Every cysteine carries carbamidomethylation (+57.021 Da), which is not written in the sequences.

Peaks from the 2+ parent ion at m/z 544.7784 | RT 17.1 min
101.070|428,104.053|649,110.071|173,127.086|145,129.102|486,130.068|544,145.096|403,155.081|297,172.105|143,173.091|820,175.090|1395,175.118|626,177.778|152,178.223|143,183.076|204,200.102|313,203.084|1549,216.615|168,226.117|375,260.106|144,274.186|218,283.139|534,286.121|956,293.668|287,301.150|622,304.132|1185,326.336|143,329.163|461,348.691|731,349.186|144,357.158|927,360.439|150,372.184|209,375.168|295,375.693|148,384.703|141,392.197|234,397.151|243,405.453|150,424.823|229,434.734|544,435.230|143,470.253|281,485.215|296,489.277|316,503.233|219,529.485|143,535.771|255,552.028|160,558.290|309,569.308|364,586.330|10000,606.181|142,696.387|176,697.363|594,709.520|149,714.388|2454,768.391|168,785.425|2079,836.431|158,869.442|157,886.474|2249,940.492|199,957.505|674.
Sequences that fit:
- MATAQPSQVR: 99%
Calculated monoisotopic mass: 1087.5444 Da | Backbone bonds with an ion: 8 of 9 | Order not shown by the fragments: S7-Q8
Fragment ions: imm. Q at 101.070; imm. M at 104.053; internal AT-CO at 145.096; internal AT-H2O at 155.081; internal AT at 173.091; a(2) at 175.090; y(1) at 175.118; internal AQ at 200.102; b(2) at 203.084; internal QP at 226.117; y(2) at 274.186; internal TAQ-H2O at 283.139; b(3)-H2O at 286.121; y(5)++ at 293.668; internal TAQ at 301.150; b(3) at 304.132; y(6)-H2O++ at 348.691; y(6)-NH3++ at 349.186; b(4)-H2O at 357.158; internal ATAQ at 372.184; b(4) at 375.168; y(7)-NH3++ at 384.703; y(8)-H2O++ at 434.734; y(8)-NH3++ at 435.230; y(9)-H2O++ at 470.253; b(5)-H2O at 485.215; y(4) at 489.277; parent-H2O++ at 535.771; y(5)-NH3 at 569.308; y(5) at 586.330; y(6)-NH3 at 697.363; y(6) at 714.388; y(7)-NH3 at 768.391; y(7) at 785.425; y(8)-NH3 at 869.442; y(8) at 886.474; y(9)-NH3 at 940.492; y(9) at 957.505

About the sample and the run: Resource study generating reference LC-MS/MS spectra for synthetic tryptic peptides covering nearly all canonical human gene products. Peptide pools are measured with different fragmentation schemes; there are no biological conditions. These are HCD spectra. Source: synthetic peptides.